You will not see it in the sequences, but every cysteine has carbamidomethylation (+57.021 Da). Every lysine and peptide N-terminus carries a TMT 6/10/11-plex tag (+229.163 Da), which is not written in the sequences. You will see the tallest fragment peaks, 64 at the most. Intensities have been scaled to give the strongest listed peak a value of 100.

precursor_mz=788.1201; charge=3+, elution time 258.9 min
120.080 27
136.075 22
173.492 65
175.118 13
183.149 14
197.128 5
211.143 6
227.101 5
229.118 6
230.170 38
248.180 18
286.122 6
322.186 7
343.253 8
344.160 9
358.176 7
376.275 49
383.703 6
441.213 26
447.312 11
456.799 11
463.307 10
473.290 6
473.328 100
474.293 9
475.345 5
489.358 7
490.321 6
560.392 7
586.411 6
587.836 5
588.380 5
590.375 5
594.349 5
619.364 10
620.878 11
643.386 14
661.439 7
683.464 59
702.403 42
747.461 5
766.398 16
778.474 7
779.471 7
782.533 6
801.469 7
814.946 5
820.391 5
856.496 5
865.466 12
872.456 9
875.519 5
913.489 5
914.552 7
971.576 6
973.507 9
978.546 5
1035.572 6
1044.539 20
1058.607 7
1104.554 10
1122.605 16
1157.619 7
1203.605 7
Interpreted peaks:
376.275	y(1)
473.328	y(2)
586.411	y(3)
683.464	y(4)
782.533	y(5)
620.878	y(9)^2+
343.253	b(1)
490.321	b(2)
619.364	b(3)
766.398	b(4)
865.466	b(5)
978.546	b(6)
1035.572	b(7)
1122.605	b(8)
801.469	b(5)-CH4SO
914.552	b(6)-CH4SO
971.576	b(7)-CH4SO
1058.607	b(8)-CH4SO
183.149	internal-PL-CO
197.128	internal-VP
211.143	internal-PL
358.176	internal-PPY
120.080	immonium F
136.075	immonium Y
230.170	tag ion
Rank 1: LFEM[Oxidation]VLGSPPYTVPLPK [confident]
Elemental formula: C107[13C]8H182N20[15N]2O28S; Theoretical neutral mass: 2361.3424 Da; Intensity explained: 52%; Bonds covered: 13 of 16; Measured neutral mass: 2361.338 Da
Probably mixed in: MLLDPMGGIVMTNDGNAILR (3+, m/z 787.42): y(1) 175.118, b(2) 474.293, y(6) 643.386, b(4) 702.403, y(8) 872.456, y(9) 973.507, b(8) 1044.539, b(9) 1157.619, y(11) 1203.605

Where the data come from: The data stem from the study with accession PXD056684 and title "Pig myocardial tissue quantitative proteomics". The sample material stems from Sus scrofa domesticus. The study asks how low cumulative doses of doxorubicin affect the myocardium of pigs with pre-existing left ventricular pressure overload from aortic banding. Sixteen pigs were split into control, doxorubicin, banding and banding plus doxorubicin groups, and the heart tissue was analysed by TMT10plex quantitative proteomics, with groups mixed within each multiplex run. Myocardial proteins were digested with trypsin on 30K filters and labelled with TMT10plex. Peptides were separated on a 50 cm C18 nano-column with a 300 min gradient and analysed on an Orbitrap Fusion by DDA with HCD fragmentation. Cleavage enzyme: trypsin. Spectra were acquired by HCD fragmentation; the instrument was Orbitrap Fusion.